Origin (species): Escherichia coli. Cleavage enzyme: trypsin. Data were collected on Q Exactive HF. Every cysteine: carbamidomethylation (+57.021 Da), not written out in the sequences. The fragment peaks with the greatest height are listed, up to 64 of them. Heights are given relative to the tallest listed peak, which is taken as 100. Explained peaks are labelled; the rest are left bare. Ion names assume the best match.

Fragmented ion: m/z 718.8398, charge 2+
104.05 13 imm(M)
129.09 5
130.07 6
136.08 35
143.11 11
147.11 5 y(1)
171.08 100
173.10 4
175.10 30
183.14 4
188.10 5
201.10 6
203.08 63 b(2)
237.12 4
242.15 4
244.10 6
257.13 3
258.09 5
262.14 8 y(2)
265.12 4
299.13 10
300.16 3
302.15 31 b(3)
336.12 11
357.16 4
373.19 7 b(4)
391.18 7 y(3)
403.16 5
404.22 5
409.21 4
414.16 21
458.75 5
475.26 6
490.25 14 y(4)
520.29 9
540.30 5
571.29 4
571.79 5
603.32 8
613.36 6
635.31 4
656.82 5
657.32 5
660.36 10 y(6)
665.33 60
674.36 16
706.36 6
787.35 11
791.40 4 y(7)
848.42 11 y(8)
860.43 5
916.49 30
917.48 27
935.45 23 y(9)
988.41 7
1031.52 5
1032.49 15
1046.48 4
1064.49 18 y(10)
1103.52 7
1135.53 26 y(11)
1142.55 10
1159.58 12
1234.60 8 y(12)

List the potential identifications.
MAVAESGMGIVEDK
Match confidence: 99%
Apparently also in the isolation window: DGYADGWAQAGTAR, 2+, precursor 719.82. Ions: b(3) 336.12, y(5) 475.26, y(6) 603.32, y(7) 674.36, y(8) 860.43, y(10) 1032.49, y(11) 1103.52